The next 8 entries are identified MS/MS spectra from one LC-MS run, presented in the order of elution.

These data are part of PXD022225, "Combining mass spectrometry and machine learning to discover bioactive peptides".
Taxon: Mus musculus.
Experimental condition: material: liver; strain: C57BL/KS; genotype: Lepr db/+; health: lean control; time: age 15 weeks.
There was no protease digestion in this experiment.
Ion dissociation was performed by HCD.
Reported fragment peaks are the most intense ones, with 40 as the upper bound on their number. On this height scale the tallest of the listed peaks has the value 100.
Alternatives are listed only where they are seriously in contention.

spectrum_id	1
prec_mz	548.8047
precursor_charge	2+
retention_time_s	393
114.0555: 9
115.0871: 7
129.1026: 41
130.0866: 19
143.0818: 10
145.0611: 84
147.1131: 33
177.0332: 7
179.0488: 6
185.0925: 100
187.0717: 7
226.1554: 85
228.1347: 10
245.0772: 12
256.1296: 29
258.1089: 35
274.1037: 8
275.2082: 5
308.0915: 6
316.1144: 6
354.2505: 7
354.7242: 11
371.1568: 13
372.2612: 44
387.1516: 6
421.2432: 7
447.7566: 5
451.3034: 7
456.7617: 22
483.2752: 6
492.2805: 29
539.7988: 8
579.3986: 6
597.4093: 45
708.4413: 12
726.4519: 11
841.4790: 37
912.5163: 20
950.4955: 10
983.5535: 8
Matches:
* (ac)-AAADEPKPKK [near certain]
Cleavages seen: 8 of 9
Explained peaks:
| m/z | ion |
|---|---|
| 114.0555 | b1 |
| 115.0871 | internal AA-CO |
| 129.1026 | y1-H2O |
| 130.0866 | y1-NH3 |
| 143.0818 | internal AA |
| 147.1131 | y1 |
| 185.0925 | b2 |
| 187.0717 | internal AD |
| 226.1554 | internal PK |
| 228.1347 | a3 |
| 245.0772 | internal DE |
| 256.1296 | b3 |
| 258.1089 | internal AAD |
| 275.2082 | y2 |
| 316.1144 | internal ADE |
| 354.2505 | y3-H2O |
| 354.7242 | y6-H2O++ |
| 371.1568 | b4 |
| 372.2612 | y3 |
| 387.1516 | internal AADE |
| 421.2432 | y7++ |
| 447.7566 | y8-H2O++ |
| 451.3034 | internal PKPK |
| 456.7617 | y8++ |
| 483.2752 | y9-H2O++ |
| 492.2805 | y9++ |
| 539.7988 | precursor-H2O++ |
| 597.4093 | y5 |
| 708.4413 | y6-H2O |
| 726.4519 | y6 |
| 841.4790 | y7 |
| 912.5163 | y8 |
| 950.4955 | b9 |
| 983.5535 | y9 |

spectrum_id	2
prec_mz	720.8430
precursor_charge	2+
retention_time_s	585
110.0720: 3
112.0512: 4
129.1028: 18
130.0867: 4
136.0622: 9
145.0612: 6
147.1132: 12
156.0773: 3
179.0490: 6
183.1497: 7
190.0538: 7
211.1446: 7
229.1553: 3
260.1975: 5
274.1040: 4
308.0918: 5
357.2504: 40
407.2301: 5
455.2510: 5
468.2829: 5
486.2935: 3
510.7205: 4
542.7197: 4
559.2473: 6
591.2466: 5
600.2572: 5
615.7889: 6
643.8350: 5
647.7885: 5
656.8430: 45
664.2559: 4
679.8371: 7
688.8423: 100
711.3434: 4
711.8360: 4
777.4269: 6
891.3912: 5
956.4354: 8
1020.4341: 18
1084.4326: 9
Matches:
* SNEVM(ox)SPHGEPIK [very likely]
Cleavages seen: 5 of 12
Explained peaks:
| m/z | ion |
|---|---|
| 110.0720 | imm. H |
| 129.1028 | y1-H2O |
| 130.0867 | y1-NH3 |
| 147.1132 | y1 |
| 260.1975 | y2 |
| 357.2504 | y3 |
| 468.2829 | y4-H2O |
| 486.2935 | y4 |
| 542.7197 | b10++ |
| 591.2466 | b11++ |
| 647.7885 | b12++ |
| 664.2559 | b6 |
| 688.8423 | precursor-CH4SO++ |
| 711.8360 | precursor-H2O++ |
| 777.4269 | y7 |
| 891.3912 | b9-CH4SO |
| 1020.4341 | b10-CH4SO |
| 1084.4326 | b10 |

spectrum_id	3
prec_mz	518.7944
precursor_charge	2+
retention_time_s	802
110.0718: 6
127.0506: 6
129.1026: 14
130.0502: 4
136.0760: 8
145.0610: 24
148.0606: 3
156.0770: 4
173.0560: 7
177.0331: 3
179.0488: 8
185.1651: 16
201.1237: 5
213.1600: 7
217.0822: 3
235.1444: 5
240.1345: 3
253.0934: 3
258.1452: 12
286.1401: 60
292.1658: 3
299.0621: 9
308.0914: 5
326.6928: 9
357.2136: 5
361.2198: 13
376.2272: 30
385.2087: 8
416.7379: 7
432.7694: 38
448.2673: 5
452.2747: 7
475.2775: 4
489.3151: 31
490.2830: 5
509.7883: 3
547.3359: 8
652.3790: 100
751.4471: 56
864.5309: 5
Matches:
* GDIVYKRVS [near certain]
Cleavages seen: 7 of 8
Explained peaks:
| m/z | ion |
|---|---|
| 136.0760 | imm. Y |
| 145.0610 | a2 |
| 173.0560 | b2 |
| 185.1651 | internal IV-CO |
| 213.1600 | internal IV |
| 258.1452 | a3 |
| 286.1401 | b3 |
| 292.1658 | internal YK |
| 326.6928 | y5++ |
| 357.2136 | a4 |
| 361.2198 | y3 |
| 376.2272 | y6++ |
| 385.2087 | b4 |
| 416.7379 | b7++ |
| 432.7694 | y7++ |
| 448.2673 | internal YKR |
| 489.3151 | y4 |
| 490.2830 | y8++ |
| 509.7883 | precursor-H2O++ |
| 547.3359 | internal VYKR |
| 652.3790 | y5 |
| 751.4471 | y6 |
| 864.5309 | y7 |

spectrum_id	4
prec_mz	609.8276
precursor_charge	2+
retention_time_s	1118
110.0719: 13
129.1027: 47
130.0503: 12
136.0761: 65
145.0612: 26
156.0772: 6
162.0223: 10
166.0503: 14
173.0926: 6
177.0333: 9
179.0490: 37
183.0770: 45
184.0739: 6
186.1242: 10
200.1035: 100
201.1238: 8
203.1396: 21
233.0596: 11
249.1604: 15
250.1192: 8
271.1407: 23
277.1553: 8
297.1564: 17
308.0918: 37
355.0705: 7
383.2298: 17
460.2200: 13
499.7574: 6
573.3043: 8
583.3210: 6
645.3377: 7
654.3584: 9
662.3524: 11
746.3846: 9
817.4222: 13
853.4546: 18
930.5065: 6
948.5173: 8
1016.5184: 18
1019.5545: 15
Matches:
* AQATGKPAQYIA [near certain]
Cleavages seen: 6 of 11
Explained peaks:
| m/z | ion |
|---|---|
| 136.0761 | imm. Y |
| 173.0926 | internal AT |
| 183.0770 | b2-NH3 |
| 186.1242 | internal GK |
| 200.1035 | b2 |
| 203.1396 | y2 |
| 249.1604 | internal YI-CO |
| 271.1407 | b3 |
| 277.1553 | internal YI |
| 297.1564 | internal PAQ |
| 460.2200 | internal PAQY |
| 499.7574 | b10-H2O++ |
| 573.3043 | internal PAQYI |
| 654.3584 | b7 |
| 662.3524 | y6 |
| 853.4546 | b9 |
| 930.5065 | y9-H2O |
| 948.5173 | y9 |
| 1016.5184 | b10 |
| 1019.5545 | y10 |

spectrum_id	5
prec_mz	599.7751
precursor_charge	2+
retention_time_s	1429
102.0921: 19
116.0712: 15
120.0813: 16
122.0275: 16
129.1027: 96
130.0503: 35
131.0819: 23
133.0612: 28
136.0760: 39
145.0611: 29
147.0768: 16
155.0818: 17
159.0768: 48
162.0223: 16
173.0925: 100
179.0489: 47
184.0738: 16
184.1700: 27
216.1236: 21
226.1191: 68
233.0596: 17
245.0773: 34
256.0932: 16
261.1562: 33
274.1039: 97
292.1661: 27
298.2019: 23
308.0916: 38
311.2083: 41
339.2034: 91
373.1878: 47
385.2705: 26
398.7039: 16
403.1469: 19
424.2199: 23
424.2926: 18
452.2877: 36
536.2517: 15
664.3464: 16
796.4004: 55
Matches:
* TGDEPFQYKN [near certain]
Cleavages seen: 6 of 9
Explained peaks:
| m/z | ion |
|---|---|
| 120.0813 | imm. F |
| 131.0819 | a2 |
| 133.0612 | y1 |
| 136.0760 | imm. Y |
| 159.0768 | b2 |
| 256.0932 | b3-H2O |
| 261.1562 | y2 |
| 274.1039 | b3 |
| 373.1878 | internal PFQ |
| 398.7039 | y6++ |
| 403.1469 | b4 |
| 424.2199 | y3 |
| 536.2517 | internal PFQY |
| 664.3464 | internal PFQYK |
| 796.4004 | y6 |

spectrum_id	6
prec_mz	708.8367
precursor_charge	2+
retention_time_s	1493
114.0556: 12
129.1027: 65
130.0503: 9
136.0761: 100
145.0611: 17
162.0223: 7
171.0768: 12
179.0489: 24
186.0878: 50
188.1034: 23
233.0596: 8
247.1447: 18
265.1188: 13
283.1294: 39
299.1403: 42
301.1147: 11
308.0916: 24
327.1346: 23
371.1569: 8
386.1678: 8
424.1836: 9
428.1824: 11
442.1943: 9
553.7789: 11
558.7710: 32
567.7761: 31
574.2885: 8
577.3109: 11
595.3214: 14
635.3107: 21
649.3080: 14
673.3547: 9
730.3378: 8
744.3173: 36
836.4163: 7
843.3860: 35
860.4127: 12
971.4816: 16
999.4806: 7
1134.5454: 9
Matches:
* (ac)-AGQSDKDVKYYT [near certain]
Cleavages seen: 8 of 11
Explained peaks:
| m/z | ion |
|---|---|
| 114.0556 | b1 |
| 136.0761 | imm. Y |
| 171.0768 | b2 |
| 186.0878 | internal GQ |
| 265.1188 | y2-H2O |
| 283.1294 | y2 |
| 299.1403 | internal YY-CO |
| 327.1346 | internal YY |
| 386.1678 | b4 |
| 428.1824 | y3-H2O |
| 558.7710 | b10-H2O++ |
| 567.7761 | b10++ |
| 574.2885 | y4 |
| 649.3080 | b11++ |
| 673.3547 | y5 |
| 744.3173 | b7 |
| 843.3860 | b8 |
| 971.4816 | b9 |
| 1134.5454 | b10 |

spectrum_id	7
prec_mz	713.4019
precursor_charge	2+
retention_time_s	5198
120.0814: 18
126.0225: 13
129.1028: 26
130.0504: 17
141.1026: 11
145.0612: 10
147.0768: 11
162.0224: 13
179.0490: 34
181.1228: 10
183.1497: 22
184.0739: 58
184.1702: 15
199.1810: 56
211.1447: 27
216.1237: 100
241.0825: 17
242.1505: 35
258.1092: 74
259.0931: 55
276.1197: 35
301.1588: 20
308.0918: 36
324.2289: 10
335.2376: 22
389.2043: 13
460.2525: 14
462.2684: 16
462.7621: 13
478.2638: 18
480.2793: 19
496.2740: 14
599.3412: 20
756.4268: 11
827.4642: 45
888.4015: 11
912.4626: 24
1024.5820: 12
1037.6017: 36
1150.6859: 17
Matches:
* KDLGTQLAPIIQE [very likely]
Cleavages seen: 5 of 12
Explained peaks:
| m/z | ion |
|---|---|
| 130.0504 | y1-H2O |
| 258.1092 | y2-H2O |
| 259.0931 | y2-NH3 |
| 276.1197 | y2 |
| 324.2289 | internal PII |
| 389.2043 | y3 |
| 462.7621 | b9++ |
| 599.3412 | y5 |
| 756.4268 | b7 |
| 827.4642 | b8 |
| 1037.6017 | b10 |
| 1150.6859 | b11 |

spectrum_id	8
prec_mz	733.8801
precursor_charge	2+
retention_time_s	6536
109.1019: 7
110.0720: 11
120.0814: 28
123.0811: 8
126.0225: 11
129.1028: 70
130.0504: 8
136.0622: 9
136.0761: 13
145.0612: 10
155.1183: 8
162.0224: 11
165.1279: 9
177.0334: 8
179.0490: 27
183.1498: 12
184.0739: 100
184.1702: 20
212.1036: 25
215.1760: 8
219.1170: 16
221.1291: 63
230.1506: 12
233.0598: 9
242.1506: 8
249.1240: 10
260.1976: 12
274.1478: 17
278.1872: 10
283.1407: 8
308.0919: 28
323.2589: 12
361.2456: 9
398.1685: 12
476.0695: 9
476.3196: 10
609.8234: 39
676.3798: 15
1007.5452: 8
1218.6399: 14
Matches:
* TFPNADFAEITKL [very likely]
Cleavages seen: 4 of 12
Explained peaks:
| m/z | ion |
|---|---|
| 120.0814 | imm. F |
| 221.1291 | a2 |
| 249.1240 | b2 |
| 260.1976 | y2 |
| 283.1407 | internal PNA |
| 361.2456 | y3 |
| 398.1685 | internal PNAD |
| 609.8234 | y11++ |
| 1007.5452 | y9 |
| 1218.6399 | y11 |